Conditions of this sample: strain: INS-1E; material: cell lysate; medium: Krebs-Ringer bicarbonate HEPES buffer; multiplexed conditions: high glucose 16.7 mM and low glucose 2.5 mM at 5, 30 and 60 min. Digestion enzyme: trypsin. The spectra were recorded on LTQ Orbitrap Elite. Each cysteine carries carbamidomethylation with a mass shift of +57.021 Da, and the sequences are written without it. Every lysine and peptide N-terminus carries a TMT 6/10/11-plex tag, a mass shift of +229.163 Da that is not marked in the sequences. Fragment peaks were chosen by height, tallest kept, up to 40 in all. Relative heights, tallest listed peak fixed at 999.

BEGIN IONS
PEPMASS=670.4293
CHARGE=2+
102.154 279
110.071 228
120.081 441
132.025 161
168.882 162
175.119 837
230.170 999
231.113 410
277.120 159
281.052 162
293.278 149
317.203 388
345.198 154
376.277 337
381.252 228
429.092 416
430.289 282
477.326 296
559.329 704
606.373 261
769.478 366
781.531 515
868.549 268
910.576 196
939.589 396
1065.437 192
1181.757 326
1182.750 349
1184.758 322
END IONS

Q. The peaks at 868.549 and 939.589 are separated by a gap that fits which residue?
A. Gap 71.040: alanine (A), residue mass 71.037.

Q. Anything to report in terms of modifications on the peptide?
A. No modification to report.

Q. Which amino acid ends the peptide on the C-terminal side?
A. R = arginine.

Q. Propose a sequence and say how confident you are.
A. SLEPIVALLR
Certainty: secure, 99%

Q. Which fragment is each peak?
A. 175.119 [y1], 230.170 [tag ion], 317.203 [b1], 381.252 [int(PIVA)], 430.289 [b2], 559.329 [b3], 769.478 [b5], 781.531 [y7], 868.549 [b6], 910.576 [y8], 939.589 [b7]

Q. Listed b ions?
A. b1, b2, b3, b5, b6 and b7.

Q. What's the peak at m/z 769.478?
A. Assignment for m/z 769.478: b5, i.e. the first 5 residues (SLEPI), charge 1+.

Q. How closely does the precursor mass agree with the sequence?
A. The expected m/z is 670.4292, making the error +0.2 ppm.